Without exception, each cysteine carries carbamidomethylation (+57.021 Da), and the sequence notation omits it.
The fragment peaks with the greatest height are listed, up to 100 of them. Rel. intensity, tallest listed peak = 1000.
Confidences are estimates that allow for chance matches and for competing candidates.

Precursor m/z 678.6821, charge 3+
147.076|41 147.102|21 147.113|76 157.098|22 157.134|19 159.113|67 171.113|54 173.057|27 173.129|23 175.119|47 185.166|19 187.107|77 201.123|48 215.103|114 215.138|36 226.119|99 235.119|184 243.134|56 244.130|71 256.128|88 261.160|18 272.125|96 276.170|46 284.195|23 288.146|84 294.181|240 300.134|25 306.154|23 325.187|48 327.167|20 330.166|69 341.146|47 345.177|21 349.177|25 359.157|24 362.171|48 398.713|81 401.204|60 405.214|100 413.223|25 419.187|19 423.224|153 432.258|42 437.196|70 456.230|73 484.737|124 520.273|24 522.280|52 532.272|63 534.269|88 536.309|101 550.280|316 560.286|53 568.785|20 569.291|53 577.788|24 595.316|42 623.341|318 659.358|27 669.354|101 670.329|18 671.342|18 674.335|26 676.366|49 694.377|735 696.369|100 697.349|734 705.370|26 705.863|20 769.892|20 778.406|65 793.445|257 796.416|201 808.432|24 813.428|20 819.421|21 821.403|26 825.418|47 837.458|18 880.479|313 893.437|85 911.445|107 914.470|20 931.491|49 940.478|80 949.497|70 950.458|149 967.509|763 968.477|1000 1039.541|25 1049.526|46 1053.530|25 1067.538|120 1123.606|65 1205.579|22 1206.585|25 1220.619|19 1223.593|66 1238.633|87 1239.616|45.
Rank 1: HPAMLFVDGVSSVASLEFK (very high)
Precursor mass error: -2.3 ppm
Protein: Serine--glyoxylate aminotransferase (LMG27198_36260, A0A9W6GX41)
Marked peaks: 147.11 = y1 | 294.18 = y2 | 423.22 = y3 | 536.31 = y4 | 623.34 = y5 | 694.38 = y6 | 793.45 = y7 | 880.48 = y8 | 967.51 = y9 | 1123.61 = y11 | 1238.63 = y12 | 669.35 = y13(2+) | 235.12 = b2 | 306.15 = b3 | 437.20 = b4 | 550.28 = b5 | 697.35 = b6 | 349.18 = b6(2+) | 796.42 = b7 | 398.71 = b7(2+) | 911.45 = b8 | 456.23 = b8(2+) | 484.74 = b9(2+) | 1067.54 = b10 | 534.27 = b10(2+) | 577.79 = b11(2+) | 276.17 = y2-18 | 405.21 = y3-18 | 676.37 = y6-18 | 949.50 = y9-18 | 1220.62 = y12-18 | 940.48 = y18-17(2+) | 288.15 = b3-18 | 419.19 = b4-18 | 532.27 = b5-18 | 778.41 = b7-18 | 893.44 = b8-18 | 950.46 = b9-18 | 1049.53 = b10-18 | 568.79 = b11-18(2+) | 1223.59 = b12-18 | 1039.54 = a10 | 157.10 = int GV | 159.11 = int VS-28 | 171.11 = int VA | 173.06 = int DG | 173.13 = int SL-28 | 187.11 = int VS | 201.12 = int SL | 215.10 = int VD | 215.14 = int LE-28 | 226.12 = int GVS-18 | 243.13 = int LE | 244.13 = int GVS | 261.16 = int LF | 272.13 = int VDG | 330.17 = int SLE | 345.18 = int SSVA | 359.16 = int DGVS | 362.17 = int FVD | 401.20 = int ASLE | 413.22 = int PAML | 659.36 = int PAMLFV

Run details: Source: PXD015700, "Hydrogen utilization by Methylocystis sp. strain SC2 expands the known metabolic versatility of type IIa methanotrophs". Organism of origin: Methylocystis hydrogenophila. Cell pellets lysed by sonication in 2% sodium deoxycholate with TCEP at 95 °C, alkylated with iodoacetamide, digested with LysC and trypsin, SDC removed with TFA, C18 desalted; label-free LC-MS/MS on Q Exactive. Sample conditions: strain: SC2; material: cells. The digest was prepared with trypsin. Acquisition was done on Q Exactive.